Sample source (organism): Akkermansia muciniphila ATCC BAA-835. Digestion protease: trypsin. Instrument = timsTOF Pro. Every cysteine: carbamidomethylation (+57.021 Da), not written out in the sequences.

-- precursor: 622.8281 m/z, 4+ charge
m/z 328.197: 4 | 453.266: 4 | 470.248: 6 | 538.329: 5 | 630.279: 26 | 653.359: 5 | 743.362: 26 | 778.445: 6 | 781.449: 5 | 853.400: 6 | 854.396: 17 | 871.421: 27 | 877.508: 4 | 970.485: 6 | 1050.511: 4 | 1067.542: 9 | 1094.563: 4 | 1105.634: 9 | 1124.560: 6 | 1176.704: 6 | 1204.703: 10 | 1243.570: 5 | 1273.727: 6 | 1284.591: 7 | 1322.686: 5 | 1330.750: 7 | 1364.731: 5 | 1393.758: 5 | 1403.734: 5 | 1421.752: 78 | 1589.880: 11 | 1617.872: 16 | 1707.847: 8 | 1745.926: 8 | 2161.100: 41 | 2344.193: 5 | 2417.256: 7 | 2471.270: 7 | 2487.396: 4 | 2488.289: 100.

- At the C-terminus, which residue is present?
  Residue: lysine (K).

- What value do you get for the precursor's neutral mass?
  Evaluating 4 × (m/z − 1.00728) gives 2487.283 Da.

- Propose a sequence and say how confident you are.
  * AAGKPIDKPNLVCGPVQICWHK | 99%

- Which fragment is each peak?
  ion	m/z
b4	328.197
y3	470.248
b6	538.329
y4	630.279
b7	653.359
y5	743.362
b8	781.449
y6-NH3	854.396
y6	871.421
y7	970.485
y8-NH3	1050.511
y8	1067.542
b20-NH3²⁺	1094.563
b11	1105.634
y9	1124.560
a12	1176.704
b12	1204.703
y10	1284.591
b13	1364.731
a14	1393.758
b14-H2O	1403.734
b14	1421.752
a16	1589.880
b16	1617.872
y14	1707.847
b17	1745.926
y18	2161.100
y21	2417.256
prec	2488.289

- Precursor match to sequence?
  Since the calculated m/z is 622.8292, the error works out to -1.8 ppm.